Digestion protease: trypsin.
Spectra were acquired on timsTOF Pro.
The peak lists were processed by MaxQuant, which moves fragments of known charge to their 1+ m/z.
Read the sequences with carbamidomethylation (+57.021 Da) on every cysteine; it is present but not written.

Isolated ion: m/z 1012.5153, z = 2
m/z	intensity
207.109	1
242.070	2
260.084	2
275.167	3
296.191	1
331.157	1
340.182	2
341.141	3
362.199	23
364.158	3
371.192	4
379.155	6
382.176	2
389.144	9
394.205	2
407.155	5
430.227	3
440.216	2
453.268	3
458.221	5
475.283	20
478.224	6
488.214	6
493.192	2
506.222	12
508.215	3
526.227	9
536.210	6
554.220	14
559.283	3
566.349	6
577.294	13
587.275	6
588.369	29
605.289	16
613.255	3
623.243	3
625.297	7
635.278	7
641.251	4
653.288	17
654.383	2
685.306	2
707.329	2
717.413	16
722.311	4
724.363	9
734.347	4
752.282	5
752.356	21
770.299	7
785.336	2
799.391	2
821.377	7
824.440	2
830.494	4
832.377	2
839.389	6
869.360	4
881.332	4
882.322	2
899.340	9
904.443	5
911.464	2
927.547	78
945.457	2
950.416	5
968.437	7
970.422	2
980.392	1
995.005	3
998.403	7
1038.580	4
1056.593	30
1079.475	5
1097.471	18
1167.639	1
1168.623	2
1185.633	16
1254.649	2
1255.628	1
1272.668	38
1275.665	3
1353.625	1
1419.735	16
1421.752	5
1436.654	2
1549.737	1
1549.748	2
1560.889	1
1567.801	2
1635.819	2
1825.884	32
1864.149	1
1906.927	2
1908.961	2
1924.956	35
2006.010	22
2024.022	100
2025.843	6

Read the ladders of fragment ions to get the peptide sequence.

The precursor is at m/z 1012.5153, its charge is 2+, and its neutral mass is 2023.016 Da.

y series, C-terminal end first, starting from the mass of water plus a proton (19.018):
y2 275.167: +256.149 = maybe K + Q; order not shown
y3 362.199: +87.032 = S
y4 475.283: +113.084 = L/I
y5 588.369: +113.086 = L/I
y6 717.413: +129.044 = E
y7 830.494: +113.081 = L/I
y8 927.547: +97.053 = P
y9 1056.593: +129.046 = E
y10 1185.633: +129.040 = E
y11 1272.668: +87.035 = S
y12 1419.735: +147.067 = F
y? 1825.884: +406.149 = a gap of unknown composition
y? 1924.956: +99.072 = V
Difference between MH+ and the last y ion: 99.07 = V

b ladder (N-terminus first), start = proton (1.007):
b? 371.192: +370.185 = a gap of unknown composition
b? 458.221: +87.029 = S
b? 605.289: +147.068 = F
b? 752.356: +147.067 = F
b? 839.389: +87.033 = S
b? 968.437: +129.048 = E
b? 1097.471: +129.034 = E
b? 1436.654: +339.183 = a gap of unknown composition
b? 1549.737: +113.083 = L/I

Between the cleavages of b 371.192 and y 1825.884, by the precursor mass: 172.05 = maybe D + G; order not shown

Together the steps give VV(172.05 Da)SFFSEEPLELLS(256.149 Da), with each open stretch written as its mass. Each L may be isoleucine.

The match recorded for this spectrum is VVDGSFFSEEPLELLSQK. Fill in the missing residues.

172.05 Da is DG, whose residues add up to 172.048.
256.149 Da is QK, whose residues add up to 256.154.
Calculated mass 2023.015 Da; observed 2023.016 Da.

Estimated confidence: 0.99
Annotated peaks: 275.17 [y2]; 362.20 [y3]; 475.28 [y4]; 588.37 [y5]; 717.41 [y6]; 830.49 [y7]; 927.55 [y8]; 1056.59 [y9]; 1185.63 [y10]; 1272.67 [y11]; 1419.74 [y12]; 1825.88 [y16]; 1924.96 [y17]; 371.19 [b4]; 458.22 [b5]; 605.29 [b6]; 752.36 [b7]; 839.39 [b8]; 968.44 [b9]; 1097.47 [b10]; 1436.65 [b13]; 1549.74 [b14]; 1038.58 [y9-H2O]; 1167.64 [y10-H2O]; 1168.62 [y10-NH3]; 1254.65 [y11-H2O]; 1255.63 [y11-NH3]; 1549.75 [y13-NH3]; 1635.82 [y14-H2O]; 904.44 [y16-H2O++]; 1906.93 [y17-H2O]; 440.22 [b5-H2O]; 587.28 [b6-H2O]; 734.35 [b7-H2O]; 821.38 [b8-H2O]; 950.42 [b9-H2O]; 1079.48 [b10-H2O]; 430.23 [a5]; 577.29 [a6]; 724.36 [a7]; 2024.02 [prec]; 382.18 [internal-SFF]; 407.16 [internal-DGSF]; 453.27 [internal-PLEL]; 493.19 [internal-FSEE]; 566.35 [internal-PLELL]